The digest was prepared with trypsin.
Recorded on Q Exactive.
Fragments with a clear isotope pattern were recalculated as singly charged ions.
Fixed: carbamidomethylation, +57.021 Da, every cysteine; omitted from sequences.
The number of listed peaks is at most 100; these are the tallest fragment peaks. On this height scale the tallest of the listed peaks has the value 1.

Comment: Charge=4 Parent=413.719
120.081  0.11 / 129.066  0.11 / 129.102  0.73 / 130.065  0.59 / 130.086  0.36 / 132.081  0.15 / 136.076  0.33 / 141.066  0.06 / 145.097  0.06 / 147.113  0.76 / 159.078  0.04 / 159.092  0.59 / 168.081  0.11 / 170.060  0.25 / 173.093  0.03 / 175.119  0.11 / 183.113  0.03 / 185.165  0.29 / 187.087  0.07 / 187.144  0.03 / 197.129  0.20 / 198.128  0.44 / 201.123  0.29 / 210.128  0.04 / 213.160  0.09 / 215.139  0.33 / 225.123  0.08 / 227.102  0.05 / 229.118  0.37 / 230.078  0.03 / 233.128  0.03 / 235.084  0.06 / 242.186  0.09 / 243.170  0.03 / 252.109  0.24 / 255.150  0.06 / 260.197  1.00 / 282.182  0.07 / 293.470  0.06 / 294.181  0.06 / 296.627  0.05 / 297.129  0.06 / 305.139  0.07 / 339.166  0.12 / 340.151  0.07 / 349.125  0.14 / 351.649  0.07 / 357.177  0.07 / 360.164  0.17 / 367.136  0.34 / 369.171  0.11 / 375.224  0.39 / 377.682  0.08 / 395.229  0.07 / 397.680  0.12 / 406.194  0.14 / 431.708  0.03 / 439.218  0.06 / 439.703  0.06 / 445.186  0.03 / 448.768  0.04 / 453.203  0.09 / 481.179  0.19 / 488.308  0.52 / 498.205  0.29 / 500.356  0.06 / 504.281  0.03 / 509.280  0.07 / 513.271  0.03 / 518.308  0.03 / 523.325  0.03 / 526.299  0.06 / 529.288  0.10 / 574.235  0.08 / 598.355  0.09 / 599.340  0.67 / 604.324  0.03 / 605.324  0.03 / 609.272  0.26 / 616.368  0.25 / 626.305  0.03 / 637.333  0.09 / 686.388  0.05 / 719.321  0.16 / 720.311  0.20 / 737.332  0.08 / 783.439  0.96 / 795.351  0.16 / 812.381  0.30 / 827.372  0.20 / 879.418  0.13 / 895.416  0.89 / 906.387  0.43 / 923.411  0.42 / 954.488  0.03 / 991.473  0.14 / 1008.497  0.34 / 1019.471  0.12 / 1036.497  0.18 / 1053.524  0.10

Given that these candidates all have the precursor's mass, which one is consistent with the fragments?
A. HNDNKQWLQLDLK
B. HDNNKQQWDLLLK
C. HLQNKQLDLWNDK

The peptide is HNDNKQWLQLDLK (A).

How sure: firm
Interpreted peaks: y1+ (147.113) | y2+ (260.197) | y3+ (375.224) | y4+ (488.308) | y5+ (616.368) | b2+ (252.109) | b3+ (367.136) | b4+ (481.179) | b5+ (609.272) | b5++ (305.139) | b6+ (737.332) | b6++ (369.171) | b7+ (923.411) | b8+ (1036.497) | y1-H2O+ (129.102) | y1-NH3+ (130.086) | y2-H2O+ (242.186) | y2-NH3+ (243.170) | y5-H2O+ (598.355) | y5-NH3+ (599.340) | b2-NH3+ (235.084) | b3-H2O+ (349.125) | b5-NH3++ (296.627) | b6-H2O+ (719.321) | b6-NH3+ (720.311) | b6-H2O++ (360.164) | b7-NH3+ (906.387) | b7-H2O++ (453.203) | b8-NH3+ (1019.471) | a7+ (895.416) | a8+ (1008.497) | int. LD-CO (201.123) | int. LD (229.118) | int. ND (230.078) | int. QLD (357.177) | imm(W) (159.092)